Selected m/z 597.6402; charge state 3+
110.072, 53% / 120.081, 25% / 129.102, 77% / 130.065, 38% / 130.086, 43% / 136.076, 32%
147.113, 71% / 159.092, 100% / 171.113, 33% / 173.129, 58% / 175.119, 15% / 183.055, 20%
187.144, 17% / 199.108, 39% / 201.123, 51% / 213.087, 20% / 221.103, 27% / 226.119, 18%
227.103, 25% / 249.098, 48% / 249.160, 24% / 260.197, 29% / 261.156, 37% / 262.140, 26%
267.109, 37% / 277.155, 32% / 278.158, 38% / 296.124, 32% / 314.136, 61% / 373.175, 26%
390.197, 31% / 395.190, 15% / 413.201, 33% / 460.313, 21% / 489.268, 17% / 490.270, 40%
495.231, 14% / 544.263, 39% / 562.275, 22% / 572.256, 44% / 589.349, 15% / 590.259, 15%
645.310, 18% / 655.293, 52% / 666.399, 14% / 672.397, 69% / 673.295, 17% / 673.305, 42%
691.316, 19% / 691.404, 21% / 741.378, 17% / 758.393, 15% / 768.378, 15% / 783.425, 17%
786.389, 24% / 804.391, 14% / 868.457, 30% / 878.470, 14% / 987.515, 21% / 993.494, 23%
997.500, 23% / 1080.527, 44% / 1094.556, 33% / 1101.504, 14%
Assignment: EHVSHTLWEPDTVIK
How sure: secure, 99%
Other contenders: nothing close
PTMs: none; Elemental formula: C81H123N21O25; Theoretical neutral mass: 1789.8999 Da; Precursor neutral mass: 1789.899 Da; Stretches of unproven order: E1-H2, V3-T6, W8-E9, P10-D11, T12-V13
Explained peaks:
159.092 W immonium
129.102 y1-H2O
147.113 y1
672.397 y6
314.136 internal-PDT
110.072 H immonium
249.098 b2-H2O
572.256 b5-H2O
130.086 y1-NH3
673.305 b6-H2O
267.109 b2
413.201 internal-PDTV
296.124 internal-PDT-H2O
260.197 y2
786.389 b7-H2O
460.313 y4
987.515 y8
691.316 b6
783.425 y7-H2O
1101.504 b9-H2O

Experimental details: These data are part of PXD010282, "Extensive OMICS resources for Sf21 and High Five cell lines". Species listed for the study: Spodoptera frugiperda and Trichoplusia ni. The sample: strain: Sf21; material: cells; extract: tryptic peptides, high pH reversed-phase prefractionated; method: MaxQuant Andromeda peak list, HCD FTMS. Peptides were generated by digestion with trypsin. The peak lists were processed by MaxQuant, which moves fragments of known charge to their 1+ m/z.